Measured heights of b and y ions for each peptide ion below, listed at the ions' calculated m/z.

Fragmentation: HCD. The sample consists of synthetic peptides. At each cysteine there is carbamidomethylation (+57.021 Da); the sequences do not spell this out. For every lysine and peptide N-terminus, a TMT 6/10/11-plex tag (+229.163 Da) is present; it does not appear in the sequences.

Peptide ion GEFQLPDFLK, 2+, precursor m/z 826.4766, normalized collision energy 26
287.192	80	b1
376.276	490	y1
416.234	340	b2
489.360	130	y2
563.303	200	b3
636.428	919	y3
691.361	509	b4
751.455	40	y4
804.445	989	b5
848.508	999	y5
901.498	20	b6
961.592	180	y6
1016.525	490	b7
1089.651	70	y7
1163.593	60	b8
1236.719	90	y8
1276.677	100	b9
1365.762	20	y9

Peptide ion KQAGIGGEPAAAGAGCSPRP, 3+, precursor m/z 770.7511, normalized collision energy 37
116.071	10	y1
272.172	30	y2
294.218	50	b1 2+
358.247	100	b2 2+
369.224	110	y3
393.766	120	b3 2+
422.276	390	b4 2+
456.257	60	y4
478.818	240	b5 2+
507.329	240	b6 2+
535.840	320	b7 2+
556.269	100	y12 2+
587.428	80	b1
600.361	999	b8 2+
616.287	30	y5
648.887	240	b9 2+
673.309	150	y6
684.406	290	b10 2+
715.487	50	b2
719.925	180	b11 2+
744.346	90	y7
755.443	90	b12 2+
783.954	60	b13 2+
786.524	60	b3
801.367	350	y8
819.472	20	b14 2+
843.545	90	b4
872.404	340	y9
943.441	300	y10
956.629	50	b5
1013.651	40	b6
1014.479	190	y11
1070.672	70	b7
1111.531	470	y12
1199.715	200	b8
1240.574	20	y13
1297.595	30	y14
1354.617	110	y15

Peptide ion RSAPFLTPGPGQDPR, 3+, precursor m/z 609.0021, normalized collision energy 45
175.119	410	y1
193.639	10	b1 2+
237.155	20	b2 2+
272.172	999	y2
272.674	30	b3 2+
321.200	110	b4 2+
386.271	40	b1
394.734	110	b5 2+
451.276	40	b6 2+
473.303	20	b2
501.800	10	b7 2+
544.340	30	b3
572.279	10	y5
641.393	20	b4
669.331	20	y6
726.353	40	y7
788.462	110	b5
823.406	50	y8
901.546	20	b6
1002.593	10	b7

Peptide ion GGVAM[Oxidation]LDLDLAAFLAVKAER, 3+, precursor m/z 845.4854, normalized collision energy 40
175.119	390	y1
287.192	90	b1
304.162	40	y2
344.213	190	b2
366.732	40	y4 2+
375.199	100	y3
443.282	559	b3
451.785	60	y6 2+
508.327	100	y7 2+
514.319	999	b4
581.861	150	y8 2+
617.379	140	y9 2+
652.898	140	y10 2+
661.354	490	b5
709.440	430	y11 2+
732.457	140	y4
766.954	50	y12 2+
774.438	120	b6
823.496	130	y13 2+
831.525	190	y5
881.009	50	y14 2+
889.465	350	b7
902.562	529	y6
937.551	40	y15 2+
1002.549	20	b8
1015.646	430	y7
1117.576	370	b9
1162.715	509	y8
1230.660	30	b10
1233.752	639	y9
1301.697	20	b11
1304.789	529	y10
1372.734	20	b12
1417.873	190	y11
1532.900	160	y12
1645.984	60	y13
1761.011	40	y14
1874.095	20	y15

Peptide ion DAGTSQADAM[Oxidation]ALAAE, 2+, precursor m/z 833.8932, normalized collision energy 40
148.060	260	y1
219.098	140	y2
345.197	150	b1
416.234	130	b2
473.256	190	b3
574.303	999	b4
661.335	529	b5
789.394	699	b6
860.431	430	b7
975.458	839	b8
1046.495	529	b9
1193.531	110	b10
1194.531	30	y12
1264.568	40	b11

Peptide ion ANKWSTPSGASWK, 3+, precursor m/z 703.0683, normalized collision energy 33
325.197	10	y3 2+
376.276	440	y1
386.758	300	b3 2+
432.742	10	y6 2+
479.797	300	b4 2+
481.269	440	y7 2+
523.313	859	b5 2+
531.793	70	y8 2+
562.355	270	y2
573.837	999	b6 2+
622.364	10	b7 2+
649.387	380	y3
665.880	130	b8 2+
694.390	120	b9 2+
720.424	110	y4
729.909	120	b10 2+
772.508	70	b3
773.425	40	b11 2+
777.446	210	y5
864.478	170	y6
958.587	40	b4
961.530	549	y7
1045.620	90	b5
1062.578	60	y8
1146.667	110	b6
1149.610	50	y9

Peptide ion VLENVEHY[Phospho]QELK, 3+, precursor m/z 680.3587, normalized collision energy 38
329.239	210	b1
376.276	689	y1
442.323	130	b2
489.360	460	y2
525.793	569	b7 2+
563.778	490	y6 2+
571.365	270	b3
618.402	410	y3
628.300	30	y7 2+
647.308	310	b8 2+
677.834	40	y8 2+
685.408	699	b4
711.337	180	b9 2+
734.855	30	y9 2+
746.461	549	y4
775.858	180	b10 2+
784.477	460	b5
832.400	50	b11 2+
855.919	70	y11 2+
913.519	999	b6
989.491	430	y5
1050.578	40	b7
1126.550	80	y6

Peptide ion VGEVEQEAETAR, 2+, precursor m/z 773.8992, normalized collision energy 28
175.119	579	y1
246.156	80	y2
329.239	999	b1
347.204	619	y3
386.260	150	b2
515.303	669	b3
547.283	639	y5
614.371	290	b4
676.326	100	y6
743.414	589	b5
804.385	480	y7
871.472	250	b6
933.427	180	y8
1000.515	470	b7
1032.496	420	y9
1071.552	220	b8
1161.538	80	y10
1200.595	480	b9
1218.560	979	y11
1301.642	90	b10
1372.679	210	b11

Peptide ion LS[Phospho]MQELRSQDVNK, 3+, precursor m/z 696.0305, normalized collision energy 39
343.254	400	b1
376.276	420	y1
490.319	420	y2
510.253	40	b2
538.307	90	y7 2+
589.387	839	y3
594.849	999	y8 2+
659.370	100	y9 2+
691.839	40	b9 2+
704.414	230	y4
723.399	110	y10 2+
749.352	110	b10 2+
769.352	70	b4
788.919	270	y11 2+
898.394	100	b5
919.505	210	y6

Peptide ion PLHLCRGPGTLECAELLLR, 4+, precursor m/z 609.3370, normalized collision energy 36
175.119	589	y1
288.203	260	y2
289.187	170	b3 2+
401.287	400	y3
406.564	60	b9 3+
437.744	70	y7 2+
440.247	330	b10 3+
440.307	270	b2
477.941	160	b11 3+
503.795	100	b6 2+
514.371	719	y4
520.955	280	b12 3+
532.305	70	b7 2+
577.366	200	b3
580.832	40	b8 2+
643.414	849	y5
659.866	999	b10 2+
714.451	789	y6
716.408	549	b11 2+
780.930	879	b12 2+
850.481	40	b5
860.945	150	b13 2+
874.482	769	y7
896.463	100	b14 2+
929.487	80	y16 2+
960.985	190	b15 2+
1003.524	300	y8

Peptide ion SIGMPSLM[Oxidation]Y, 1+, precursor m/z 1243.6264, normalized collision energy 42
182.081	10	y1
317.202	629	b1
329.117	40	y2
430.286	310	b2
487.308	999	b3
618.348	290	b4
715.401	20	b5
802.433	90	b6
915.517	10	b7

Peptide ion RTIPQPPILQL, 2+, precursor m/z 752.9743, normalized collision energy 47
132.102	70	y1
260.160	30	y2
386.271	140	b1
413.261	999	b5 2+
461.787	779	b6 2+
486.329	10	y4
487.319	80	b2
510.314	260	b7 2+
566.856	30	b8 2+
583.381	390	y5
600.403	130	b3
680.434	70	y6
697.456	90	b4
808.493	160	y7
825.514	390	b5
922.567	10	b6
1132.704	10	b8

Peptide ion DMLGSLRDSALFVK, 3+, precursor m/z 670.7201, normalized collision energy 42
345.197	689	b1
376.276	999	y1
475.344	539	y2
476.238	330	b2
501.784	110	b7 2+
559.297	210	b8 2+
582.851	30	y8 2+
589.322	270	b3
602.813	50	b9 2+
622.413	440	y3
638.332	80	b10 2+
646.343	210	b4
682.909	10	y10 2+
694.874	180	b11 2+
711.419	50	y11 2+
733.375	310	b5
735.497	150	y4
767.961	50	y12 2+
768.408	160	b12 2+
806.534	70	y5
817.942	50	b13 2+
833.482	190	y13 2+
846.459	110	b6
893.566	80	y6
1008.593	60	y7
1117.587	20	b8
1388.740	10	b11

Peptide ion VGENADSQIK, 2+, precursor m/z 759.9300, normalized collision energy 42
329.239	470	b1
376.276	999	y1
386.260	280	b2
489.360	360	y2
515.303	400	b3
617.418	90	y3
629.346	400	b4
700.383	190	b5
704.450	549	y4
815.410	719	b6
819.477	130	y5
890.514	60	y6
902.442	190	b7
1004.557	110	y7
1030.500	320	b8
1143.584	100	b9
1190.621	160	y9